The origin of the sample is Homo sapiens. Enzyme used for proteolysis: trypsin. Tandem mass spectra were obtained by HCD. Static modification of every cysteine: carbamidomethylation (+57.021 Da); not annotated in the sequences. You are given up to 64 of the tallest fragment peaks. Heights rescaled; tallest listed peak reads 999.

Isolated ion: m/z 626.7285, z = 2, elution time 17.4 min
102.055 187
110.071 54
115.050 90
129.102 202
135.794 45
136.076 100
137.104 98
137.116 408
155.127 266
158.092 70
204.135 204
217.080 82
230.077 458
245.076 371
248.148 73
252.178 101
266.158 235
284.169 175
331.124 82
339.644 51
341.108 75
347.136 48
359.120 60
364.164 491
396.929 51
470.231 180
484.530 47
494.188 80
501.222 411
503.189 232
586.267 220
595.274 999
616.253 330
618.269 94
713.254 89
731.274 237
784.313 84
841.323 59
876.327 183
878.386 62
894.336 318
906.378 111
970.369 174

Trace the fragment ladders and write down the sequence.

The 2+ precursor at m/z 626.7285 corresponds to a neutral mass of 1251.442 Da.

For the y series, read from the C-terminus and start from water plus a proton (19.018):
y2 204.135: +185.117 = perhaps G + K (order unknown)
y3 364.164: +160.029 = C(+57.02)
y4 501.222: +137.058 = H
y5 616.253: +115.031 = perhaps D
y6 731.274: +115.021 = D
y7 894.336: +163.062 = Y
Gap between the last y ion and the whole peptide (MH+): 358.11 = residues not identified by this step

b-ion series, N-terminus onward, starting at 1.007 (a proton):
b? 115.050: +114.043 = perhaps N, or G + G
b? 230.077: +115.027 = D
b? 359.120: +129.043 = E

Combined: [114.043]DEYD[115.031]HC[185.117]. These steps give only the mass of each gap.

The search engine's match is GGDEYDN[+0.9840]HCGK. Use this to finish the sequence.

GG accounts for the 114.043 gap (calc. 114.043).
N[+0.9840] accounts for the 115.031 gap (calc. 115.027).
GK accounts for the 185.117 gap (calc. 185.116).
Total: 1251.446 Da calculated, 1251.442 Da from the precursor.

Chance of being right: 99%
Ion assignments: 102.06 is Imm-E, 110.07 is Imm-H, 115.05 is b2, 129.10 is y1-H2O, 136.08 is Imm-Y, 204.14 is y2, 217.08 is internal-DE-CO, 230.08 is b3, 245.08 is internal-DE, 331.12 is a4, 341.11 is b4-H2O, 347.14 is y3-NH3, 359.12 is b4, 364.16 is y3, 501.22 is y4, 503.19 is y8-H2O++, 616.25 is y5, 713.25 is y6-H2O, 731.27 is y6, 876.33 is y7-H2O, 894.34 is y7